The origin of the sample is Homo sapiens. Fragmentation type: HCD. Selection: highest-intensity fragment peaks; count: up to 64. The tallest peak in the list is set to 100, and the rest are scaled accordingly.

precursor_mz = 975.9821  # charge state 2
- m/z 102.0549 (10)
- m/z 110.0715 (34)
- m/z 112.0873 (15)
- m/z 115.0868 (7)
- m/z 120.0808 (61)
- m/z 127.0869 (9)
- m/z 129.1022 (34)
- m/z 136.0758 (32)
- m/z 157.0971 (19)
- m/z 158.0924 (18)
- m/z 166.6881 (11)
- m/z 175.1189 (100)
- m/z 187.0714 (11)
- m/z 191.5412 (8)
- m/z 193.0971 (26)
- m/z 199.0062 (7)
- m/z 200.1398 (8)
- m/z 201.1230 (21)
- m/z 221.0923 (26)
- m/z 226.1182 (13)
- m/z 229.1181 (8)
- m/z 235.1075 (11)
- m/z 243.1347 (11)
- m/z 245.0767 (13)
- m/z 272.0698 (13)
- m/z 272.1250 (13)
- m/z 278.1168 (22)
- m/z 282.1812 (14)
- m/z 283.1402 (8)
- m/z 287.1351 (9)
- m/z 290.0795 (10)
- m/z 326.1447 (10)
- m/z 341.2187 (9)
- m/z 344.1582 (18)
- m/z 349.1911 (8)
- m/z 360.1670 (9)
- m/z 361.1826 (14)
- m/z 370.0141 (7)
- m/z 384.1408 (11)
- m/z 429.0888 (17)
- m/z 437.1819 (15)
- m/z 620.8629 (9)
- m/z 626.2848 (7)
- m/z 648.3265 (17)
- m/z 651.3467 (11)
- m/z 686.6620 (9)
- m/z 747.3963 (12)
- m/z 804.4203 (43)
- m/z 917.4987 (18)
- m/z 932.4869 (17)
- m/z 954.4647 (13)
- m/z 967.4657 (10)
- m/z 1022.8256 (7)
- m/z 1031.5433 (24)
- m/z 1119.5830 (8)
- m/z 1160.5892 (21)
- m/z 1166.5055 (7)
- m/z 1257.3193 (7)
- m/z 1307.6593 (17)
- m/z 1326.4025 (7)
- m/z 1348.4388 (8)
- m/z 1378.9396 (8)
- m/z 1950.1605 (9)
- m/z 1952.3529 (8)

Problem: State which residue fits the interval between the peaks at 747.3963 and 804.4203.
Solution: Delta = 57.0240; match: glycine (G) (residue mass 57.0215).

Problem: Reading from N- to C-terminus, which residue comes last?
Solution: It is arginine (R).

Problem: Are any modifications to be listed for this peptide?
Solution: Yes, it bears carbamylation on the N-terminus.

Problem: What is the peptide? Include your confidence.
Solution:
#1 [+43.0058]-LDESRFENLGVSSLGER: almost certain, 99%

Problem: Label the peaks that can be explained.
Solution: 175.1189: y1, 120.0808: imm. F, 804.4203: y8, 129.1022: a1, 1031.5433: y10, 1160.5892: y11, 201.1230: SL internal, 157.0971: b1, 158.0924: y1-NH3, 344.1582: y3-NH3, 917.4987: y9, 648.3265: y6, 1307.6593: y12, 112.0873: imm. R-NH3, 361.1826: y3, 245.0767: DE internal, 272.1250: b2, 747.3963: y7, 187.0714: GE internal, 102.0549: imm. E, 967.4657: precursor-NH3 2+, 287.1351: y2-NH3, 626.2848: b5-H2O

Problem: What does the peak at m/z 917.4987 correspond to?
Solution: The ion observed at m/z 917.4987 is y9. It represents the last 9 residues (LGVSSLGER), charge 1+.

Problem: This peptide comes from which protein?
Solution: Deoxynucleoside triphosphate triphosphohydrolase SAMHD1 (SAMHD1, Q9Y3Z3), residues 81 to 97.